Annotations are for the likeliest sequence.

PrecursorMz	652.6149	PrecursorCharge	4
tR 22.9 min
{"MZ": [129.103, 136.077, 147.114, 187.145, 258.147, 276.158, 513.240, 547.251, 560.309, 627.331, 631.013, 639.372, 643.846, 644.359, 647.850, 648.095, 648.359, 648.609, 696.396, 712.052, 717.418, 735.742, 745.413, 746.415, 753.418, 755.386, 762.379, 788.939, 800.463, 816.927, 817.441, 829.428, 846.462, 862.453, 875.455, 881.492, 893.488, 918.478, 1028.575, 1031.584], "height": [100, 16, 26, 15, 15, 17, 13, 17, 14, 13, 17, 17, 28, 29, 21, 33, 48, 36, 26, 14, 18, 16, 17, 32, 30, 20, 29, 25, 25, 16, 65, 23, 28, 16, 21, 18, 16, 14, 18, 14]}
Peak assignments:
* 147.114 = y1 +K
* 276.158 = y2 +E
* 717.418 = y7
* 846.462 = y8 +E
* 1031.584 = y10 +GK
* 639.372 = b11^2+
* 696.396 = b12^2+ +N
* 753.418 = b13^2+ +N
* 788.939 = b14^2+ +A
* 817.441 = b15^2+ +G
* 881.492 = b16^2+ +K
* 631.013 = b17^3+ +E
* 712.052 = b20^3+ +GSV
* 129.103 = y1-H2O
* 258.147 = y2-H2O
* 829.428 = y8-NH3
* 648.359 = parent-NH3^4+
* 648.609 = parent-NH3^4+ M+1
Suggested sequence: RALEEPLRQIANNAGKEGSVVVEK, 90%
Elemental formula: C111H191N35O37; Precursor error: +6.3 ppm; Intensity explained: 55%; Backbone bonds with an ion: 10 of 23; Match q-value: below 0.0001; Source protein: Chaperonin GroEL (groEL, A0A8S0XW11); Organism: Acididesulfobacillus acetoxydans; Residues the ladder does not order: R1-A11, G18-V20

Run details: Taxon: Acididesulfobacillus acetoxydans. Digestion enzyme: trypsin. Instrument used: Orbitrap Exploris 480. Fragmentation used: HCD.